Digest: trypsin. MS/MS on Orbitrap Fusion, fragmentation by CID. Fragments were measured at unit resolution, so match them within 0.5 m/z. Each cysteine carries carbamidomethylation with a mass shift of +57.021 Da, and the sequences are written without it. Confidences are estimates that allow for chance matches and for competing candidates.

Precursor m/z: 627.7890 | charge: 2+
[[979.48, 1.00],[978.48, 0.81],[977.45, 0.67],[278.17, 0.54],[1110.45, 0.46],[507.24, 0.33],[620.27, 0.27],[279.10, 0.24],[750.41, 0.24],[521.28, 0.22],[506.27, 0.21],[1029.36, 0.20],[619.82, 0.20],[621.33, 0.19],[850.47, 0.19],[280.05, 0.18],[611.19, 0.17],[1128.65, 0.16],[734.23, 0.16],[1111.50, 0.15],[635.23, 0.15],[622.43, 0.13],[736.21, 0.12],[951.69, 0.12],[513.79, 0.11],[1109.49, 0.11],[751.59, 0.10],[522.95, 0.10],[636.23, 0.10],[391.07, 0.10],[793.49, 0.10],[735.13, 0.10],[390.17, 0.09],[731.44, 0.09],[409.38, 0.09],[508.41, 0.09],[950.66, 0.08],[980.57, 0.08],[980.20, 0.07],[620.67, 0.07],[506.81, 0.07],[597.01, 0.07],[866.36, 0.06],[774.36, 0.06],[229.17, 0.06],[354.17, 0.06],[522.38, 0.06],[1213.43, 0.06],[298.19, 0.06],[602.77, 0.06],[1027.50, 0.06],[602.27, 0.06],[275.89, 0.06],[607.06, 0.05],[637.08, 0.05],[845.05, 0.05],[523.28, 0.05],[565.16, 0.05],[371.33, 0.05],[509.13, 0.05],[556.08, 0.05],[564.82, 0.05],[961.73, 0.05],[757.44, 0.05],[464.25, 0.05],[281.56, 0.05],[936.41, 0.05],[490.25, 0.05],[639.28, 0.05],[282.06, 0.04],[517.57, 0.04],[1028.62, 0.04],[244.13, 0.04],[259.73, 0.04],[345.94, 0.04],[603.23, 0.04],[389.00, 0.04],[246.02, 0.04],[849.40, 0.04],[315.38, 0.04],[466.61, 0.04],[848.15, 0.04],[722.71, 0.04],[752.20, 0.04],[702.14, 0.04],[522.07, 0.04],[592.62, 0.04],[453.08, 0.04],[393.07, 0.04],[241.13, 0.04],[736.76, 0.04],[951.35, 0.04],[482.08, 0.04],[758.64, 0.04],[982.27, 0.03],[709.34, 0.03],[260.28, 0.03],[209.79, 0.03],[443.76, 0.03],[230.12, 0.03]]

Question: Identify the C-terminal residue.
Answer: Lysine (K).

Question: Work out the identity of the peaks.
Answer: 278.17 y2, 390.17 y3-NH3, 391.07 b3, 464.25 y4, 506.27 b4, 521.28 y5, 602.27 y6-H2O, 620.27 y6, 635.23 b5, 734.23 b6, 735.13 b6 isotope, 774.36 b7-NH3, 977.45 b9, 1027.50 y9, 1028.62 y9 isotope

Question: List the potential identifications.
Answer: ARYDEVGGEMK
Estimated confidence: 0.99
Other contenders: none in contention

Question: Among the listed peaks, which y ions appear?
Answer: y2, y4, y5, y6 and y9.

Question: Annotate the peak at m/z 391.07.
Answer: The ion observed at m/z 391.07 is b3. It represents the first 3 residues (ARY), charge 1+.